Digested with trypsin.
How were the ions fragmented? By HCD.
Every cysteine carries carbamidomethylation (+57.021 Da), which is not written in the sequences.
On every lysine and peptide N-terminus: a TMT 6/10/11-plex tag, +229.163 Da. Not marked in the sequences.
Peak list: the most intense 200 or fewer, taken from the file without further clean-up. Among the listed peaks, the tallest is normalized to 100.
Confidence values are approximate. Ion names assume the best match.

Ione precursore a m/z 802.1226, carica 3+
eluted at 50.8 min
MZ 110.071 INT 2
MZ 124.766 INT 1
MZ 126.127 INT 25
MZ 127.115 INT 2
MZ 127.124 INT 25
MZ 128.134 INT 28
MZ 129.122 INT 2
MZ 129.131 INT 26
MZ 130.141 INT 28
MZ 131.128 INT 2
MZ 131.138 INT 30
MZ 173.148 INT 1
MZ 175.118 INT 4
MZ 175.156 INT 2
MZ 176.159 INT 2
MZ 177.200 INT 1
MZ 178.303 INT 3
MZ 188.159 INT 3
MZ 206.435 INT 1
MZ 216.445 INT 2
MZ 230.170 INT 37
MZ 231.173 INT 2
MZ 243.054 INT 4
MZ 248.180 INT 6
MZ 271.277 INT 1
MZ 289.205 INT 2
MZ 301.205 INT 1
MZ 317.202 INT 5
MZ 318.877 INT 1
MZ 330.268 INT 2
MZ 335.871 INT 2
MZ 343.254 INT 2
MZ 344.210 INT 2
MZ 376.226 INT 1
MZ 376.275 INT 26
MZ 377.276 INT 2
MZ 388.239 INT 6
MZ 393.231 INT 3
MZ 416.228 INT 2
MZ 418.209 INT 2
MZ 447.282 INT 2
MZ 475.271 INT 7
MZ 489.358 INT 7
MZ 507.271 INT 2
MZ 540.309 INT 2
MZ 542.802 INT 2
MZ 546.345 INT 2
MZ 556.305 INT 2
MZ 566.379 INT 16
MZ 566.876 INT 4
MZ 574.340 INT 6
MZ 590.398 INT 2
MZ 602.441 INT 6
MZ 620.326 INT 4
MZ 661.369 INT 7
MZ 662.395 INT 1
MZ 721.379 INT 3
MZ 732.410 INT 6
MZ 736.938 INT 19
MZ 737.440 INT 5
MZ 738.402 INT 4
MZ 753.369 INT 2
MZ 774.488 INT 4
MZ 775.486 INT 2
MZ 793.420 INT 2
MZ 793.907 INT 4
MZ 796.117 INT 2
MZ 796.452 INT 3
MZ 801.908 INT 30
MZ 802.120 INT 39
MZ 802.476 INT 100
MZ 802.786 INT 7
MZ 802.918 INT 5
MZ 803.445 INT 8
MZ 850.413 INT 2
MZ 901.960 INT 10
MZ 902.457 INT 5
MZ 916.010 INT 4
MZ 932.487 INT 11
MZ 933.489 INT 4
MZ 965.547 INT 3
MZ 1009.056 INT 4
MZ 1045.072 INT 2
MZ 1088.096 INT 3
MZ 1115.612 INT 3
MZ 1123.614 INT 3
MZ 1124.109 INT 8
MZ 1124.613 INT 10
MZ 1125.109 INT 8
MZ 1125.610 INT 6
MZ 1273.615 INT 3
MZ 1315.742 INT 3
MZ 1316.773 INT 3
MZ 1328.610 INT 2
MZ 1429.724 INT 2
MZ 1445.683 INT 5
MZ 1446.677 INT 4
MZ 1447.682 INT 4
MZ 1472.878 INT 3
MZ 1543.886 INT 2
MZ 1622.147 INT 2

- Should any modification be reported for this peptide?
  No, nothing to report.

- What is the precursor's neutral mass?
  2403.346 Da = 3 × (m/z − 1.00728).

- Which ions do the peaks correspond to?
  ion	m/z
y1 +K	376.275
y2 +I	489.358
y3 +I	602.441
y5 +GD	774.488
y6++ +K	566.379
y9 +PED	1472.878
y9++	736.938
y13++	916.010
y14++ +V	965.547
y15++ +S	1009.056
b1 +S	317.202
b2 +A	388.239
b3 +S	475.271
b4 +V	574.340
b5 +S	661.369
b6 +A	732.410
b8 +AE	932.487
b11 +PED	1273.615
b14++ +KGD	901.960
a1	289.205
a3	447.282
a4	546.345
precursor-H2O+++	796.117
precursor+++	802.120
intact tag	230.170
reporter ion	126.127
reporter ion	127.124
reporter ion	128.134
reporter ion	129.131
reporter ion	130.141
reporter ion	131.138
intact tag isotope	231.173
y1 isotope	377.276
y6++ isotope	566.876
y9++ isotope	737.440
y5 isotope	775.486
precursor-H2O+++ isotope	796.452
b14++ isotope	902.457
b8 isotope	933.489

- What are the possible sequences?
  SASVSAAEPEDKGDIIK [confident]

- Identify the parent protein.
  Intermembrane lipid transfer protein VPS13A (Vps13a, Q5H8C4, Mus musculus), residues 1017 to 1033.

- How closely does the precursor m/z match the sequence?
  The mass error is -0.2 ppm, as the calculated m/z is 802.1228.